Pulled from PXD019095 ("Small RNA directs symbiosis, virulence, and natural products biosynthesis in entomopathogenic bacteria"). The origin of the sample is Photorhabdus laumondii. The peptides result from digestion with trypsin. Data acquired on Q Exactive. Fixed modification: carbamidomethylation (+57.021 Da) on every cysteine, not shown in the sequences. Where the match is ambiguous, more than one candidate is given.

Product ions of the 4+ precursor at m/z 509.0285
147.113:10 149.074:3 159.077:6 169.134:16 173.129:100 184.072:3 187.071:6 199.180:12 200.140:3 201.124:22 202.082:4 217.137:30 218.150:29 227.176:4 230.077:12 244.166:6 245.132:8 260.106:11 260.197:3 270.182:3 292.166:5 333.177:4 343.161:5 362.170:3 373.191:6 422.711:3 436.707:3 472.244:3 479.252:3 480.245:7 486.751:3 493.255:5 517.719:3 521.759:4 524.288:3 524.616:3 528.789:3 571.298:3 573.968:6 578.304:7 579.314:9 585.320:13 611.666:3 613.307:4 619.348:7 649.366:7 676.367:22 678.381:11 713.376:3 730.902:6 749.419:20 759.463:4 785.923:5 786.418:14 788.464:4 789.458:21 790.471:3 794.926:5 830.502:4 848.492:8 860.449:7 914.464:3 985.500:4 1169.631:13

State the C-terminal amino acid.
Lysine, i.e. K.

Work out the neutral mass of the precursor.
(m/z − 1.00728) × 4 = 2032.085 Da.

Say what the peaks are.
173.129 [a2], 217.137 [internal IM-CO], 218.150 [y2], 201.124 [b2], 749.419 [y7], 786.418 [y14-NH3++], 1169.631 [y11], 585.320 [y11++], 199.180 [internal LI-CO], 260.106 [internal MQ], 678.381 [y6], 147.113 [y1], 579.314 [y5], 245.132 [internal IM], 848.492 [y8], 480.245 [y4], 860.449 [y15++], 649.366 [y12++], 730.902 [y13++], 573.968 [y15+++], 159.077 [internal DA-CO], 187.071 [internal DA], 373.191 [internal IMQ], 785.923 [y14-H2O++], 292.166 [internal YK], 794.926 [y14++], 333.177 [y3], 227.176 [internal LI], 200.140 [y2-H2O], 611.666 [y16+++], 362.170 [internal VFD], 270.182 [internal VAV]

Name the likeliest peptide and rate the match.
SLIMQYKPSHVAVVFDAK (0.99)
Looks chimeric with: NDLGPFDLK, charge 2, m/z 509.76; its peaks: 230.077 [b2], 260.197 [y2], 343.161 [b3], 619.348 [y5], 676.367 [y6], 789.458 [y7]